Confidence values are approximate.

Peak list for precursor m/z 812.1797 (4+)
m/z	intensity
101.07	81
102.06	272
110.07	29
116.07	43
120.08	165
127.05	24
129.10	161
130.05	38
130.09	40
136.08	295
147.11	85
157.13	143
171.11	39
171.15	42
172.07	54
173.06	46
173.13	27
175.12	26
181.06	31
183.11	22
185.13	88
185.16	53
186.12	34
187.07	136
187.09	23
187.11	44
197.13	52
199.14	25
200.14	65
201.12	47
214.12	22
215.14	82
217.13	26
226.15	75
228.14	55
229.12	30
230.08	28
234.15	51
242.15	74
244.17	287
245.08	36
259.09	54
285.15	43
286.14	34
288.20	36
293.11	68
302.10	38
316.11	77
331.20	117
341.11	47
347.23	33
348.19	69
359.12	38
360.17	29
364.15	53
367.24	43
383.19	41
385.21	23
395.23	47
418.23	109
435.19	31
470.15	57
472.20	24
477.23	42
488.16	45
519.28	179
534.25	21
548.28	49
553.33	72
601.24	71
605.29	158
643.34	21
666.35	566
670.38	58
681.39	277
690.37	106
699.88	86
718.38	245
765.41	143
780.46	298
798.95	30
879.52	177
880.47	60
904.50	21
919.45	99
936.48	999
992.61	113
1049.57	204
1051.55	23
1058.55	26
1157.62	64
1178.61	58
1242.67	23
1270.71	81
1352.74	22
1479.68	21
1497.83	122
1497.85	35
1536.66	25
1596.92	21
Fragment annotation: Q immonium at 101.07, E immonium at 102.06, F immonium at 120.08, y1-H2O at 129.10, y1-NH3 at 130.09, Y immonium at 136.08, y1 at 147.11, a2 at 157.13, internal-GI at 171.11, internal-VV-CO at 171.15, internal-GN at 172.07, internal-GD at 173.06, b2 at 185.13, internal-NV-CO at 186.12, internal-GE at 187.07, internal-VV at 199.14, internal-QV-CO at 200.14, internal-NV at 214.12, y2-H2O at 226.15, internal-QV at 228.14, internal-GDG at 230.08, internal-LQ at 242.15, y2 at 244.17, internal-EE at 259.09, internal-IGN at 285.15, internal-IGD at 286.14, internal-YE at 293.11, internal-DGE at 302.10, internal-GEE at 316.11, y3 at 331.20, b3 at 348.19, internal-GDGE at 359.12, internal-AYE at 364.15, internal-VIGD at 385.21, y4 at 418.23, internal-AYEA at 435.19, b4 at 477.23, y5 at 519.28, b5 at 548.28, internal-PKDVL at 553.33, b6 at 605.29, y6 at 666.35, internal-PKDVLQ at 681.39, b13 2+ at 699.88, b7 at 718.38, y7 at 765.41, b15 2+ at 798.95, y9-NH3 at 919.45, y9 at 936.48, y10 at 1049.57, b10 at 1058.55, b11 at 1157.62, y11 at 1178.61, b12 at 1270.71, b14 at 1497.83
Hits:
1) LAYEAGIPKDVLQVVIGDGEEIGNVFTSSPK, 0.99
Theoretical neutral mass: 3244.6867 Da
Matched intensity: 75%
Bonds covered: 22 of 30
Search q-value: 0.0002
From protein: Succinate-semialdehyde dehydrogenase [NADP(+)] (gabD, P94428)
Position in protein: 172-202
Taxon: Bacillus subtilis
Order not fixed by the main ion series: L1-A2, P8-D10, I16-E20, G23-N24

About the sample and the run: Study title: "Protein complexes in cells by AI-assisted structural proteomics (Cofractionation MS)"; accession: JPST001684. organism=Bacillus subtilis subsp. subtilis str. 168. Experimental condition: strain: 168. Protein cleavage by trypsin. Instrument = Q Exactive.